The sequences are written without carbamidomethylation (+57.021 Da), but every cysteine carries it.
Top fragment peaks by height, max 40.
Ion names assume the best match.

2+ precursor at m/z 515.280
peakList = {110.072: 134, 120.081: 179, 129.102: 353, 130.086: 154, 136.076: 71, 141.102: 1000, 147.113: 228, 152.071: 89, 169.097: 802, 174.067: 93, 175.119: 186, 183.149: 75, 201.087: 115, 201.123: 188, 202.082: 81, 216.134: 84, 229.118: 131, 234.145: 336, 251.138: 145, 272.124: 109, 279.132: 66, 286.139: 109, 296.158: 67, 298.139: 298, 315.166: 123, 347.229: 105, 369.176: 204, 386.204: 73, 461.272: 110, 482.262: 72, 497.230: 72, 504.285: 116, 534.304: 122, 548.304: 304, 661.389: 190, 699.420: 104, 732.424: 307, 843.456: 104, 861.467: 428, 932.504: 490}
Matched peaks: y1 at 147.113; y2 at 234.145; y3 at 347.229; y4 at 461.272; y5 at 548.304; y6 at 661.389; y7 at 732.424; y8 at 861.467; y9 at 932.504; b2 at 169.097; b3 at 298.139; b4 at 369.176; b5 at 482.262; y1-H2O at 129.102; y1-NH3 at 130.086; y2-H2O at 216.134; y8-H2O at 843.456; a2 at 141.102; int AE at 201.087; int LS at 201.123; int SN at 202.082; int AEA at 272.124; int LSN at 315.166; int ALSN at 386.204
Top hit: PAEALSNISK
ID confidence: confident, 99%
Elemental formula: C44H76N12O16
Monoisotopic mass: 1028.5502 Da
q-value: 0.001
Order taken from the database: none

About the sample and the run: Species listed for the study: Spodoptera frugiperda and Trichoplusia ni. Experimental condition: strain: Sf21; material: cells; extract: tryptic peptides, high pH reversed-phase prefractionated; method: MaxQuant Andromeda peak list, HCD FTMS. The digestion used trypsin. Fragment m/z values are singly charged equivalents where a charge could be assigned, and as recorded otherwise.